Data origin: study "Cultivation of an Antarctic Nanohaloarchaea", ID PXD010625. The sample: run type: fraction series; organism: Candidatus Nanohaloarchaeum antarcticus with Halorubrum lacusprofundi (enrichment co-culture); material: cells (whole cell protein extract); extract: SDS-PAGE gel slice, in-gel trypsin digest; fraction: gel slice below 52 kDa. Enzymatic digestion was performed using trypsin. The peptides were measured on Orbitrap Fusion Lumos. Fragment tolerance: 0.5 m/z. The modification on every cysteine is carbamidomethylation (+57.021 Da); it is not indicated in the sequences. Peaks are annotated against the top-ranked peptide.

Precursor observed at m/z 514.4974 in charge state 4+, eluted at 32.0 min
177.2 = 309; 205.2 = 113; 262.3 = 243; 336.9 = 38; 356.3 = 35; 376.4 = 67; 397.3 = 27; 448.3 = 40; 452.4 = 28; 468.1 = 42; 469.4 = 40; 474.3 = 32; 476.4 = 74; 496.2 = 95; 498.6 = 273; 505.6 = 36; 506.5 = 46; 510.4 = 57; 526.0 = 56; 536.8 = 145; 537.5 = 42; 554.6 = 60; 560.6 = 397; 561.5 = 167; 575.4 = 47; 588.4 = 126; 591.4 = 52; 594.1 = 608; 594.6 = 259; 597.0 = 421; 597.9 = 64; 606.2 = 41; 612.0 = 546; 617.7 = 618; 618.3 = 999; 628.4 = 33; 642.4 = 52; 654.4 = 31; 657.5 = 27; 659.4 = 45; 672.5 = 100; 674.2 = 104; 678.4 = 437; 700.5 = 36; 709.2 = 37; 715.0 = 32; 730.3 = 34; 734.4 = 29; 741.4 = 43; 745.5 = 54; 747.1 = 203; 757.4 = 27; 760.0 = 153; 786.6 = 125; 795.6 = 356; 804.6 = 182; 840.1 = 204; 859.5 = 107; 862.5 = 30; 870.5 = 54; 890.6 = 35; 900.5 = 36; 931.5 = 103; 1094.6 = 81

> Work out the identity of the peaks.
177.2 a2
205.2 b2
262.3 y2
448.3 b5
476.4 y8++
498.6 y13+++
526.0 y9++
536.8 y14+++
560.6 y15+++ or b16+++
594.1 y16+++
597.0 y11++
617.7 y17+++
678.4 y12++
700.5 b7
734.4 y6-NH3
747.1 y13++
795.6 y14-H2O++
804.6 y14++
840.1 y15++ or b16++
862.5 y7-H2O
890.6 y16++

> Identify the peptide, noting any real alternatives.
1) GFATADHYAAVAEAFRDSR (0.99)

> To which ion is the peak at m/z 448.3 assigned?
The peak at m/z 448.3 comes from b5, that is, the first 5 residues (GFATA), charge 1+.